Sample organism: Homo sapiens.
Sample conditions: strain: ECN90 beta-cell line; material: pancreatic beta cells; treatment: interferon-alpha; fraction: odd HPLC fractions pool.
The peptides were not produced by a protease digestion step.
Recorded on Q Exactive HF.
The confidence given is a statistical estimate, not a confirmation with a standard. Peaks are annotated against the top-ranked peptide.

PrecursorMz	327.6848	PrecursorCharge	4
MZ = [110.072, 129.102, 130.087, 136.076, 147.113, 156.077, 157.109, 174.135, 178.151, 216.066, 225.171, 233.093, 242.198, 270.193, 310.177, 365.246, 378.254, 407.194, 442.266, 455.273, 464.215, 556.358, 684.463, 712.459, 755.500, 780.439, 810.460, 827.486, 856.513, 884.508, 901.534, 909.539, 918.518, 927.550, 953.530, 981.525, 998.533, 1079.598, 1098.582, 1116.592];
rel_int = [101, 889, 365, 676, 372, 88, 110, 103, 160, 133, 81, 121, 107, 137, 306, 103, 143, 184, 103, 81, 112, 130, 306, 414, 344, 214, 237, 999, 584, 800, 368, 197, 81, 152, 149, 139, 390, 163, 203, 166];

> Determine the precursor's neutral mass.
The m/z less the proton mass (1.00728), all multiplied by 4, is 1306.710 Da.

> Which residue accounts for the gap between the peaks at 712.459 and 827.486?
The interval measures 115.027 and matches aspartate (D), residue mass 115.027.

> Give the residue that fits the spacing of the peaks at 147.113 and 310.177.
The gap equals 163.064 and corresponds to tyrosine (Y), which has a residue mass of 163.063.

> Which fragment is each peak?
147.113,y1
310.177,y2
270.193,b2
712.459,b6
827.486,b7
884.508,b8
129.102,y1-H2O
130.087,y1-NH3
407.194,y3-NH3
464.215,y4-NH3
810.460,b7-NH3
981.525,b9-NH3
242.198,a2
684.463,a6
856.513,a8
136.076,immonium Y

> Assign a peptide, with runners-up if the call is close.
RIKRTGDGNYK
Conf.: confident

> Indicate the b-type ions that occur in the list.
b2, b6, b7 and b8.

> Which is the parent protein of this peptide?
Stearoyl-CoA desaturase (SCD, O00767), residues 347 to 357.

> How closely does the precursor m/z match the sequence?
We calculate m/z 327.6849, so the error is -0.4 ppm.